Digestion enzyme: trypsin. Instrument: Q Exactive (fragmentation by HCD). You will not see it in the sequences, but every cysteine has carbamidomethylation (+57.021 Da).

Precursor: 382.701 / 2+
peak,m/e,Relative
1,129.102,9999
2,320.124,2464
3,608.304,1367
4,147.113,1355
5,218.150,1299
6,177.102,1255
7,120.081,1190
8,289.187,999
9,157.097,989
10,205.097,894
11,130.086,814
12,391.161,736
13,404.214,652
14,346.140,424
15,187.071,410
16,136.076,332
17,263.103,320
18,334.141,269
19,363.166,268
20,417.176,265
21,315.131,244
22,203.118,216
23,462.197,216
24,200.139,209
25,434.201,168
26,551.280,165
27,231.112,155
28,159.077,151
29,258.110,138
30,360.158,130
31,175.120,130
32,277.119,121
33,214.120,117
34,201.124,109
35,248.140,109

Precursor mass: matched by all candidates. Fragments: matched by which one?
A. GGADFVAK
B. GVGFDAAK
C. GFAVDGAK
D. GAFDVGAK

Chosen: B (GVGFDAAK).

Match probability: 99%
Identified fragments: immonium F at 120.081; a2 at 129.102; y1-NH3 at 130.086; y1 at 147.113; b2 at 157.097; internal DA-CO at 159.077; internal GF-CO at 177.102; internal DA at 187.071; y2-H2O at 200.139; y2-NH3 at 201.124; internal GF at 205.097; b3 at 214.120; y2 at 218.150; internal DAA at 258.110; internal FD at 263.103; y3 at 289.187; internal GFD at 320.124; internal FDA at 334.141; internal GFDA at 391.161; y4 at 404.214; y5 at 551.280; y6 at 608.304